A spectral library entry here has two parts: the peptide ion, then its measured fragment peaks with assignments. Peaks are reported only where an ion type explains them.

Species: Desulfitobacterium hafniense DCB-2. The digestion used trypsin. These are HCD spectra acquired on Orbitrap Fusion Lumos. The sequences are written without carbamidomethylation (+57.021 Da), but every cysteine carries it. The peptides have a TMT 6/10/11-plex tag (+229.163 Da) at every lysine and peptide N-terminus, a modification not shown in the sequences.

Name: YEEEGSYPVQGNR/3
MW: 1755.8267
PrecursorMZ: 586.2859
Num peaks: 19
102.0554 21 Imm-E
136.0762 100 Imm-Y
169.1342 33 internal PV-CO
175.1195 33 y1
197.1295 11 internal PV
230.1710 78 tag ion
335.6866 11 y6²⁺
346.1846 16 y3
393.2353 17 b1
474.2437 39 y4
522.2796 23 b2
573.3123 27 y5
651.3229 32 b3
670.3660 88 y6
780.3654 22 b4
837.3876 31 b5
896.4233 30 a6
906.4068 45 b6-H2O
924.4178 33 b6
Confidence: 99%